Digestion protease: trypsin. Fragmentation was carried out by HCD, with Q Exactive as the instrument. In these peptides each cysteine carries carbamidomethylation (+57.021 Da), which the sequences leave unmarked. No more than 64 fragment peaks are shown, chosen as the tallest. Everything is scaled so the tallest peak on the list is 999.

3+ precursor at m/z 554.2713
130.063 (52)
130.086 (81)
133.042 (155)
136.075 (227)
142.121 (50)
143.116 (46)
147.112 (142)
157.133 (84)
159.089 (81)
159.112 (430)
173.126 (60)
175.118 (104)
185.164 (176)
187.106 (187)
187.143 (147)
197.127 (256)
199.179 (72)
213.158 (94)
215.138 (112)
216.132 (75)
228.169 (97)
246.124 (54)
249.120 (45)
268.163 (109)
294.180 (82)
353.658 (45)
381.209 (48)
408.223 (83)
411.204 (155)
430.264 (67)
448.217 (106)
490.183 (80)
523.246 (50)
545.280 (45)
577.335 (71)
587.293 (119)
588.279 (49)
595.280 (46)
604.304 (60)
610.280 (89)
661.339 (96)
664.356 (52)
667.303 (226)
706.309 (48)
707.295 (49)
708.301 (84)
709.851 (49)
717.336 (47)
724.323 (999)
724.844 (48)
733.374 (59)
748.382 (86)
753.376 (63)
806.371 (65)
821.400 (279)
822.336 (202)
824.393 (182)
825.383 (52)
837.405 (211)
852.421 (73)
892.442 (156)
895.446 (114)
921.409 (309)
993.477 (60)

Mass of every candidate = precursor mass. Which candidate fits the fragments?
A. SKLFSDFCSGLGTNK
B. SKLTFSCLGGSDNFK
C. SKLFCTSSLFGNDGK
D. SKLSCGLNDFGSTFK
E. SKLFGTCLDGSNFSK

The answer is B.

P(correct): 99%
Explained peaks:
130.09,y1-NH3
133.04,imm(C(cam))
147.11,y1
216.13,b2
294.18,y2
353.66,y7-H2O 2+
408.22,y3
430.26,b4
523.25,y4
577.34,b5
610.28,y5
664.36,b6
667.30,y6
706.31,y7-H2O
707.30,y7-NH3
724.32,y7
824.39,b7
837.41,y8